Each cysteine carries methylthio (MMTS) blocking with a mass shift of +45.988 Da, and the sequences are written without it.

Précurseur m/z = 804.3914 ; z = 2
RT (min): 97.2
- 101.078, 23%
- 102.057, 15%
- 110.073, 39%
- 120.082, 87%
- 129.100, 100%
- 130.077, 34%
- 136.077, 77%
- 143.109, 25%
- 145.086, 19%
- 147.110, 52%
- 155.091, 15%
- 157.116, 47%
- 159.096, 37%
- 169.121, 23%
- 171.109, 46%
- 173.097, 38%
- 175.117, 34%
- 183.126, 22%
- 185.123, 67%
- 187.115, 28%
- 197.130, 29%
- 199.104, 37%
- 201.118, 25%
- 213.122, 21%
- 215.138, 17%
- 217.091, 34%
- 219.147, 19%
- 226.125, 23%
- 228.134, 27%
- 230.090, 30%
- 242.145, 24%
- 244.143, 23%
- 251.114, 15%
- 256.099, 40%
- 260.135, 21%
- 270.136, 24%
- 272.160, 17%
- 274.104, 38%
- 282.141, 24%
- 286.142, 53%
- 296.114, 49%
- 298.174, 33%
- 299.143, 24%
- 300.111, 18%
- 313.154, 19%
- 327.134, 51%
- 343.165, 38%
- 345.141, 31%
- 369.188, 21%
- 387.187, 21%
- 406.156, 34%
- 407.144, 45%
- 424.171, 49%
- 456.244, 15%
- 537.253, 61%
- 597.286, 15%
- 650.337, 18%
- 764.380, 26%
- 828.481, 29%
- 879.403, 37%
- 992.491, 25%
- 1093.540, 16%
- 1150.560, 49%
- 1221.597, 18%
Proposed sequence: IGDTAGTIDNIIQCK
Match confidence: near certain
Close rivals: none found
Modified residues: only the fixed ones
Theoretical neutral mass: 1606.7695 Da
Precursor mass error: -0.8 ppm
Matched intensity: 26%
Cleavages seen: 10 of 14
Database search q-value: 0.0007
Measured neutral mass: 1606.768 Da
Order taken from the database: I1-D3, Q13-K15
Fragment ions: int GTI = 272.160 | int GDT = 274.104 | b_3 = 286.142 | int GDTA = 345.141 | b_4 = 387.187 | y_3-H2O = 406.156 | y_3-NH3 = 407.144 | y_3 = 424.171 | int IDNI = 456.244 | y_4 = 537.253 | y_5 = 650.337 | y_6 = 764.380 | y_7 = 879.403 | y_8 = 992.491 | y_9 = 1093.540 | y_10 = 1150.560 | y_11 = 1221.597

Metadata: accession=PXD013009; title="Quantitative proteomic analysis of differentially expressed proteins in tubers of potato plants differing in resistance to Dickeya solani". The analysed material came from Solanum tuberosum. Experimental condition: material: tuber tissue. The sample was digested using trypsin. The mass spectrometer used for acquisition was Q Exactive.